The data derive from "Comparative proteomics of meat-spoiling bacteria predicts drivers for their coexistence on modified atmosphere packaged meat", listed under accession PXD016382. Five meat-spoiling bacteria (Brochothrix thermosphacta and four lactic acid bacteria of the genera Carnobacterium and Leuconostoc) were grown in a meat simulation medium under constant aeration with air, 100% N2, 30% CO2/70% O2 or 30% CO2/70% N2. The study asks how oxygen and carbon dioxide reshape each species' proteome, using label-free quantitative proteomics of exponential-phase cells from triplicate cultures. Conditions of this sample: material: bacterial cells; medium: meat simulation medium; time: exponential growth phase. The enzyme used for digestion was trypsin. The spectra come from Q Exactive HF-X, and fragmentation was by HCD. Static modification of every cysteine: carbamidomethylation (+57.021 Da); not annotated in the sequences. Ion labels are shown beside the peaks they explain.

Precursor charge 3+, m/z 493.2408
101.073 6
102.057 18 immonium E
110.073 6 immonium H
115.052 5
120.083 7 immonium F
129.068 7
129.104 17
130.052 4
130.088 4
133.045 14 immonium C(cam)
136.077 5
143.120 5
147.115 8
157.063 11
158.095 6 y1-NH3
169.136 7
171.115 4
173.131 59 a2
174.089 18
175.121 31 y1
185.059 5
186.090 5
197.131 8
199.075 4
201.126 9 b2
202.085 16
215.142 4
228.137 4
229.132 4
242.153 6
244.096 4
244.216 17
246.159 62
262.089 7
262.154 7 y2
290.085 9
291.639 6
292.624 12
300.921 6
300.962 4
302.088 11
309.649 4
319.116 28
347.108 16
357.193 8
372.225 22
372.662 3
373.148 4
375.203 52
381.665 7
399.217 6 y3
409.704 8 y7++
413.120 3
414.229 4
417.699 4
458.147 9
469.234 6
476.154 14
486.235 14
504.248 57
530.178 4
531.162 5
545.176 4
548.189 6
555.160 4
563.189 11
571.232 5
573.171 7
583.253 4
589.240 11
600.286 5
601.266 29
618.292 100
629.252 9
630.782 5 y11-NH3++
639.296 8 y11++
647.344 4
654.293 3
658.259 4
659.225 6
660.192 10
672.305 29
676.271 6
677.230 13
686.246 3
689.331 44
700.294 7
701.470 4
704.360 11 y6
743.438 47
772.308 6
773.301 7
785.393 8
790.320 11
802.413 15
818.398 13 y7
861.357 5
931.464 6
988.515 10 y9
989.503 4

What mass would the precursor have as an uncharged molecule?
By the relation M = (m/z − 1.00728) × 3, M is 1476.701 Da.

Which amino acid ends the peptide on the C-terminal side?
That is arginine (R).

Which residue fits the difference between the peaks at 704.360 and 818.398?
A residue mass of 114.043, that of asparagine (N), matches the observed gap of 114.038.

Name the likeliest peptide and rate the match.
SICEGLNGTFHSR
ID confidence: near certain, 99%

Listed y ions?
y1, y2, y3, y6, y7, y9 and y11.